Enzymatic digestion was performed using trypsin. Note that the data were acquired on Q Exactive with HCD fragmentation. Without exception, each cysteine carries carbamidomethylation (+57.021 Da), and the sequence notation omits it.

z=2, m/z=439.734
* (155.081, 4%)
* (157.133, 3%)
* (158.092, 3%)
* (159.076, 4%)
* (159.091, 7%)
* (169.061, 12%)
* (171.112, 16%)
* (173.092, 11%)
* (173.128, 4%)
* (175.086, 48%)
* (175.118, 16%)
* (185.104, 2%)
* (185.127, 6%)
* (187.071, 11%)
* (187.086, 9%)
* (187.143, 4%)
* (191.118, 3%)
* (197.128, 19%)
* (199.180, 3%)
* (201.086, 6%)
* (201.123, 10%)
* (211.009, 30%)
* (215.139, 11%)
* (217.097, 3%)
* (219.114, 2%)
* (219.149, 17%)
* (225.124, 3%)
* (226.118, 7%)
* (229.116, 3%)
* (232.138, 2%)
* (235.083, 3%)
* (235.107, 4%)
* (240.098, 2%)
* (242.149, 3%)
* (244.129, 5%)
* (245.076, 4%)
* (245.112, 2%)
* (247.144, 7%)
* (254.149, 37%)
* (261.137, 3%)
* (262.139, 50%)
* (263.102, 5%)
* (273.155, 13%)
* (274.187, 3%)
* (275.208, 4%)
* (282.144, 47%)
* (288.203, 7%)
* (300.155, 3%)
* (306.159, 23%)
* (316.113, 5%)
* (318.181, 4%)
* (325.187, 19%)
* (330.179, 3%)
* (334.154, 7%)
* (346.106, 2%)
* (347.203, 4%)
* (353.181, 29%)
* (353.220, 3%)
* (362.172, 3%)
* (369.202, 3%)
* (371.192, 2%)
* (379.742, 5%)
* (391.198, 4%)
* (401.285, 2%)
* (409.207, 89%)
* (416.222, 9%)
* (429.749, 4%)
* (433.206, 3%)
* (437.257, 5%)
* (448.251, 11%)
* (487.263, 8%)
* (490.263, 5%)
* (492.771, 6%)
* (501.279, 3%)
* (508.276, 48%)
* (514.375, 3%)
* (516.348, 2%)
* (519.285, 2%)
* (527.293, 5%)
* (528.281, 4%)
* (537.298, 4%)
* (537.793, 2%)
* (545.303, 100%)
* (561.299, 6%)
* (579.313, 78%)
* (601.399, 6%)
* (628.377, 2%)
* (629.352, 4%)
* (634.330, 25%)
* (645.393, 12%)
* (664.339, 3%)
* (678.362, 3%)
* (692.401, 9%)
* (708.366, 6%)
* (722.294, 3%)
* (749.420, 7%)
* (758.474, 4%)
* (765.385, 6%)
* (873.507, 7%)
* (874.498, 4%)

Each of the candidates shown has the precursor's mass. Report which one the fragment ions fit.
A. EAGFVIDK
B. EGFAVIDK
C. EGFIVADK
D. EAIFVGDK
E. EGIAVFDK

E: EGIAVFDK. Counting the matched b and y ions gives 3 for A, 4 for B, 4 for C, 3 for D and 9 for E.

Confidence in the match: firm, 99%
Labelled peaks:
| m/z | ion |
|---|---|
| 409.207 | y3 |
| 579.313 | y5 |
| 262.139 | y2 |
| 508.276 | y4 |
| 282.144 | b3-H2O |
| 353.181 | b4-H2O |
| 169.061 | b2-H2O |
| 187.071 | b2 |
| 692.401 | y6 |
| 749.420 | y7 |
| 561.299 | y5-H2O |
| 244.129 | y2-H2O |
| 490.263 | y4-H2O |
| 318.181 | internal AVF |
| 391.198 | y3-H2O |
| 159.076 | a2 |
| 300.155 | b3 |
| 433.206 | internal AVFD |
| 362.172 | internal VFD |
| 242.149 | internal GIA |
| 245.112 | y2-NH3 |
| 371.192 | b4 |